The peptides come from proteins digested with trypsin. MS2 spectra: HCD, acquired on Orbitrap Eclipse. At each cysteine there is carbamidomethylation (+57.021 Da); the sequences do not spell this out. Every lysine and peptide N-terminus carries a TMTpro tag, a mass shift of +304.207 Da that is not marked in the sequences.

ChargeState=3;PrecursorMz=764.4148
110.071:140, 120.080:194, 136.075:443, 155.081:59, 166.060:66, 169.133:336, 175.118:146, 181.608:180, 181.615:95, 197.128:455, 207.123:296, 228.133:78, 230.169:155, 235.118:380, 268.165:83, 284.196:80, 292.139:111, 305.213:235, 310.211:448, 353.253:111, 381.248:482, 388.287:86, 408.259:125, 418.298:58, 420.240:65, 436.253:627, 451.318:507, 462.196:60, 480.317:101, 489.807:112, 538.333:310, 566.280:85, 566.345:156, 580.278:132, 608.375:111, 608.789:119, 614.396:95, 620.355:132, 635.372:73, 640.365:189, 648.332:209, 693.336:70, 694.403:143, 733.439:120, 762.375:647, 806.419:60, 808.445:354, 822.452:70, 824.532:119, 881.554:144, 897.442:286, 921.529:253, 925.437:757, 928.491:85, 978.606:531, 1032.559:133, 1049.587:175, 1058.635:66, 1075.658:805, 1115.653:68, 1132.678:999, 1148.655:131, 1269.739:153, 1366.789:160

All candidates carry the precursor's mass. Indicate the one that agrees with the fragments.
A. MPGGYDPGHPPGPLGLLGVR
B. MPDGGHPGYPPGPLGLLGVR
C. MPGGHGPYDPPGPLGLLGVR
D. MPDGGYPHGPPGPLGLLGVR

D, namely MPDGGYPHGPPGPLGLLGVR.

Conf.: confident
Labelled peaks: y1 at 175.118, y6 at 614.396, y8 at 824.532, y9 at 881.554, y10 at 978.606, y10++ at 489.807, y11 at 1075.658, y11++ at 538.333, y12 at 1132.678, y13 at 1269.739, y13++ at 635.372, y14 at 1366.789, y17++ at 822.452, y19++ at 928.491, b1 at 436.253, b3 at 648.332, b5 at 762.375, b6 at 925.437, b8++ at 580.278, b9++ at 608.789, y11-NH3 at 1058.635, y12-NH3 at 1115.653, a1 at 408.259, a6 at 897.442, internal GP at 155.081, internal PH-CO at 207.123, internal PH at 235.118, internal GPL at 268.165, internal LGL at 284.196, internal PHG at 292.139, internal PLGL at 381.248, imm(H) at 110.071, imm(Y) at 136.075, intact tag at 305.213